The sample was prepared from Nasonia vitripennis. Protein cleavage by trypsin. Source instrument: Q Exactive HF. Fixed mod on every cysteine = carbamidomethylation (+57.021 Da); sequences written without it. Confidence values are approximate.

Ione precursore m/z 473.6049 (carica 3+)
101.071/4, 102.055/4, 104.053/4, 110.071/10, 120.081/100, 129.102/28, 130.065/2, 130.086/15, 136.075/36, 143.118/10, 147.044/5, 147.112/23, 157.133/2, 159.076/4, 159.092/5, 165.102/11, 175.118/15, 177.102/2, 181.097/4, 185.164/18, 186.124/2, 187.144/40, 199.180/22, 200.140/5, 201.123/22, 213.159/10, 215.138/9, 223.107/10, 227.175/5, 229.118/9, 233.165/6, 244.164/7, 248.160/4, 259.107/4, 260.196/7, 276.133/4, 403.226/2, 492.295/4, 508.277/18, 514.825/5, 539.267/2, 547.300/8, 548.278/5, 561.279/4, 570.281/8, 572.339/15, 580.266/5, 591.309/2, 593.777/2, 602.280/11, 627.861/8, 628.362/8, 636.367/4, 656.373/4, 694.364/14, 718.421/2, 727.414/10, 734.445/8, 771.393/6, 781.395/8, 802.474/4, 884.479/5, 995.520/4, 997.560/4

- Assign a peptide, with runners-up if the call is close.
  * FQDLIGRTDLLK: very high, 99%

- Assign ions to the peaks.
  y1 147.11
y2 260.20
y3++ 187.14
y7 802.47
y9++ 514.83
y10++ 572.34
y11++ 636.37
b2 276.13
y1-H2O 129.10
y1-NH3 130.09
b2-NH3 259.11
immonium Q 101.07
immonium F 120.08